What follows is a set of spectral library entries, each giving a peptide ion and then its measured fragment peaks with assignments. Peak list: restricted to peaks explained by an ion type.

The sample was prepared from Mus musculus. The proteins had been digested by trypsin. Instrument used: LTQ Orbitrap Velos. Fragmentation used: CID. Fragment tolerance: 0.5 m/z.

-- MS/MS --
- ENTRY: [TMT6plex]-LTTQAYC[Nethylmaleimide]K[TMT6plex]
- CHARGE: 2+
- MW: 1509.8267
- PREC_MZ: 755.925
mass/charge,INTENSITY,Annotation
315.24,1715,a1
343.32,3469,b1
376.24,2424,y1
444.33,2318,b2
527.32,619,b3-18
545.33,2059,b3
604.29,4346,y2
655.40,1180,b4-18
673.36,3997,b4
744.42,4277,b5
747.09,5576,precursor-18(2+)
767.34,4253,y3
768.41,673,y3 13C
838.43,5396,y4
907.53,3625,b6
948.46,675,y5-18
949.36,1952,y5-17
966.54,3379,y5
1067.45,4812,y6
1068.47,1124,y6 13C
1135.56,2559,b7
1136.65,611,b7 13C
1168.50,10000,y7
1169.62,1426,y7 13C
Match confidence: 99%